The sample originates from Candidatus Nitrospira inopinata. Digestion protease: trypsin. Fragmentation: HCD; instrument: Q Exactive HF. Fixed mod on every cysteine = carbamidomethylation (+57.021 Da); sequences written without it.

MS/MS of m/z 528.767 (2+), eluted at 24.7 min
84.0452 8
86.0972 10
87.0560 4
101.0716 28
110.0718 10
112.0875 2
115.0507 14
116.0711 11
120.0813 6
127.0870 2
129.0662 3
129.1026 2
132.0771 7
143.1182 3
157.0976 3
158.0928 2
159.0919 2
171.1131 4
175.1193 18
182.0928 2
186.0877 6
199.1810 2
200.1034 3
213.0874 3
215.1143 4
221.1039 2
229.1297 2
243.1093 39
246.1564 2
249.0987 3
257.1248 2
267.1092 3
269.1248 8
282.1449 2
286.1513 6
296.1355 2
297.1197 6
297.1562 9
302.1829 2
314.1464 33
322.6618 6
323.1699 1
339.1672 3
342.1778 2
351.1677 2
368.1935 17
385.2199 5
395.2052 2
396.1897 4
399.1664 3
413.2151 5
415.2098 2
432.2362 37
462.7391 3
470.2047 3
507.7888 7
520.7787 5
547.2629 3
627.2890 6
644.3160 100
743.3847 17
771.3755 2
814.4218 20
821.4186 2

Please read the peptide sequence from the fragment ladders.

A neutral mass of 1055.519 Da follows from the precursor at m/z 528.767 with charge 2+.

The y ions, taken from the C-terminus, build up from water plus a proton (19.018):
y1 175.1193: +156.1015 = R
y2 246.1564: +71.0371 = A
y3 432.2362: +186.0798 = W
y4 547.2629: +115.0267 = D
y5 644.3160: +97.0531 = P
y6 743.3847: +99.0687 = V
y7 814.4218: +71.0371 = A
From the last y ion to the intact peptide (MH+): 242.10 = a gap that may be N + Q (this step gives no order)

Here is the b series, read from the N-terminus and starting from a proton (1.007):
b ion 115.0507: +114.0434 = a gap consistent with N, or G + G
b ion 243.1093: +128.0586 = Q
b ion 314.1464: +71.0371 = A
b ion 413.2151: +99.0687 = V

From these steps alone: [114.0434 Da]QAVPDWAR.

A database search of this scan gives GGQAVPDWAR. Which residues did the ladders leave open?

114.0434 Da is GG, whose residues add up to 114.043.
Peptide mass: 1055.515 Da (calculated).

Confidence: 99%
Labelled peaks:
ion	m/z
y1	175.1193
y2	246.1564
y3	432.2362
y4	547.2629
y5	644.3160
y5²⁺	322.6618
y6	743.3847
y7	814.4218
b2	115.0507
b3	243.1093
b4	314.1464
b5	413.2151
y1-NH3	158.0928
y2-NH3	229.1297
y3-NH3	415.2098
y5-NH3	627.2890
y8-H2O²⁺	462.7391
b4-H2O	296.1355
b4-NH3	297.1197
b5-H2O	395.2052
b5-NH3	396.1897
a2	87.0560
a3	215.1143
a4	286.1513
a5	385.2199
int(AV-CO)	143.1182
int(AV)	171.1131
int(GQ)	186.0877
int(QA)	200.1034
int(PD)	213.0874
int(GQA)	257.1248
int(PDW)	399.1664
int(PDWA)	470.2047
imm(Q-NH3)	84.0452
imm(Q)	101.0716
imm(R-NH3)	112.0875
imm(W)	159.0919